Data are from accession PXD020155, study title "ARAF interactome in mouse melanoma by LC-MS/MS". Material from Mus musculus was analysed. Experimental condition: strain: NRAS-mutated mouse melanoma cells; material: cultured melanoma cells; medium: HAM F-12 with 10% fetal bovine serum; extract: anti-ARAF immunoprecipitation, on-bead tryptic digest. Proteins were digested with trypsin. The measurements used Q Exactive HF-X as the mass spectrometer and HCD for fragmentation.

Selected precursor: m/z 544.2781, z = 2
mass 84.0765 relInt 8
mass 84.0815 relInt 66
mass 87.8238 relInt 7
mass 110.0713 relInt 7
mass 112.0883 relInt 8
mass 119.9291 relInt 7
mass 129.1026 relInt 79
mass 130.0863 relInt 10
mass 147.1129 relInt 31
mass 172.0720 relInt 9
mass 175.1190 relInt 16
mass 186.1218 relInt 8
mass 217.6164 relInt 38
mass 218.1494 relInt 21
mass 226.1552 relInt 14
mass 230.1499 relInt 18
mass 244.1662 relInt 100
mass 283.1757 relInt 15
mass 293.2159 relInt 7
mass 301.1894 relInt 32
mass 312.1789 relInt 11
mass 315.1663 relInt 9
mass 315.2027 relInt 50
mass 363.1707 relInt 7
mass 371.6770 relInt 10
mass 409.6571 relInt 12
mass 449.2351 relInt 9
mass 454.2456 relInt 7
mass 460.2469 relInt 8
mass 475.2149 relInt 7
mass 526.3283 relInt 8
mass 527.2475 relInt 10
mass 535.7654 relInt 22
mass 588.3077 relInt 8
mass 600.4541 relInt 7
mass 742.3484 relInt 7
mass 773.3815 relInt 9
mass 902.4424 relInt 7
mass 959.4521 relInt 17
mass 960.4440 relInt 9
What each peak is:
ion	m/z
y1	147.1129
y2	218.1494
y4	460.2469
y5	588.3077
y7	773.3815
y8	902.4424
y9	959.4521
b2	186.1218
b3	315.1663
b7	742.3484
b7^2+	371.6770
y1-H2O	129.1026
y1-NH3	130.0863
p-NH3^2+	535.7654
immonium K-NH3	84.0815
Assignment: KGEANQNQAK 0.99
Modified residues: none | Formula: C43H74N16O17 | Theoretical neutral mass: 1086.5418 Da | Bonds covered: 8 of 9 | From protein: Ribosome-binding protein 1 (Rrbp1, Q99PL5) | Protein's organism: Mus musculus | Neutral mass: 1086.542 Da | Residues the ladder does not order: A4-N5